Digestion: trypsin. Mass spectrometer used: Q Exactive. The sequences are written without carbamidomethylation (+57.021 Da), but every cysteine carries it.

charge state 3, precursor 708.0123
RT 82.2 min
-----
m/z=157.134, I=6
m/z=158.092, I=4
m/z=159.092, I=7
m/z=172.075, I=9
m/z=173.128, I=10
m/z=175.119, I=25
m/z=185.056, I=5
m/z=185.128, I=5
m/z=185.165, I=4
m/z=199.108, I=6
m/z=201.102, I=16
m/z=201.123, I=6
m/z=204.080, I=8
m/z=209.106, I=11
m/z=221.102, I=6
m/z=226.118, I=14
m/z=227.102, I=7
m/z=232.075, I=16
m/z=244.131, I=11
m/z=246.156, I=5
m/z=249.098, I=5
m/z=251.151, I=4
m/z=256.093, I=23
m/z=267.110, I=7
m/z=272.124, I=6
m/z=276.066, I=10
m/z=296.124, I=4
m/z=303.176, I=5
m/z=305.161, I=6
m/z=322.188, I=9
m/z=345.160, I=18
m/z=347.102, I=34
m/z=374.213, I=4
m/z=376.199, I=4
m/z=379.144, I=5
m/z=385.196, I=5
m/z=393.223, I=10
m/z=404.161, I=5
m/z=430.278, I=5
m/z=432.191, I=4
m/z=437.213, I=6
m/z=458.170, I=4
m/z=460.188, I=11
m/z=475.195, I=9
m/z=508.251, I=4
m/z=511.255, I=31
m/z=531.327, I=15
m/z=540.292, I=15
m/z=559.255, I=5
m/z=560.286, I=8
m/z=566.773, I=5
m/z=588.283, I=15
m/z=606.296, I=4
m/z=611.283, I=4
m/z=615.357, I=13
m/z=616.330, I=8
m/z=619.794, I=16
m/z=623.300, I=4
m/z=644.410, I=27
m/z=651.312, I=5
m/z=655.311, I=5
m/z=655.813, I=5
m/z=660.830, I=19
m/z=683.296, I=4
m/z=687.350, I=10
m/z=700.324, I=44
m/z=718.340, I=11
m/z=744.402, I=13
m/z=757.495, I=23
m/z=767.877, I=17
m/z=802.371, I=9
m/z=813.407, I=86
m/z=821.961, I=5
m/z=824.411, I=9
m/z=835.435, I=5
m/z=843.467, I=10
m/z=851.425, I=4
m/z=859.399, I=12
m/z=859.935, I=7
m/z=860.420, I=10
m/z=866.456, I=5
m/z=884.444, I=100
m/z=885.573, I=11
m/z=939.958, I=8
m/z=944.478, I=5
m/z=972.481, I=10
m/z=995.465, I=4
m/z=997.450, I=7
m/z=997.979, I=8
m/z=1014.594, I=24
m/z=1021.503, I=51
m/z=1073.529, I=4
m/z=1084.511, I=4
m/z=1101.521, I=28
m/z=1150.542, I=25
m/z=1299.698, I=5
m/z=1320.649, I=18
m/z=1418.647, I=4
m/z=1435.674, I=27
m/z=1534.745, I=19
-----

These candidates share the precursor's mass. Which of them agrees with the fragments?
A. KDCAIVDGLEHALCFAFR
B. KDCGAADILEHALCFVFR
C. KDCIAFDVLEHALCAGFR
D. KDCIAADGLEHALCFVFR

(A)
Matched b and y ion counts: 31 for A, 7 for B, 11 for C and 10 for D.

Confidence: 99%
Fragment annotation: {"157.134": "internal-AI-CO", "158.092": "y1-NH3", "175.119": "y1", "185.128": "internal-AI", "204.080": "internal-CA-CO", "226.118": "b2-H2O", "227.102": "b2-NH3", "232.075": "internal-CA", "244.131": "b2", "249.098": "internal-EH-H2O", "267.110": "internal-EH", "272.124": "internal-VDG", "276.066": "internal-DC", "305.161": "y2-NH3", "322.188": "y2", "345.160": "internal-CAI", "347.102": "internal-DCA", "376.199": "y3-NH3", "379.144": "internal-CFA", "393.223": "y3", "404.161": "b3", "437.213": "internal-GLEH", "458.170": "b4-NH3", "460.188": "internal-DCAI", "475.195": "b4", "511.255": "y8^2", "540.292": "y4", "560.286": "a5", "566.773": "y9-H2O^2", "588.283": "b5", "611.283": "b11-NH3^2", "619.794": "b11^2", "655.311": "b12^2", "655.813": "b12^2 isotope", "660.830": "y11^2", "683.296": "y5-NH3", "687.350": "b6", "700.324": "y5", "718.340": "y12^2", "767.877": "y13^2", "802.371": "b7", "813.407": "y6", "824.411": "y14^2", "851.425": "y15-NH3^2", "859.399": "b8", "859.935": "y15^2", "884.444": "y7", "939.958": "y16^2", "972.481": "b9", "997.450": "y17^2", "1021.503": "y8", "1073.529": "a10", "1084.511": "b10-NH3", "1101.521": "b10", "1150.542": "y9", "1320.649": "y11", "1418.647": "y12-NH3", "1435.674": "y12", "1534.745": "y13"}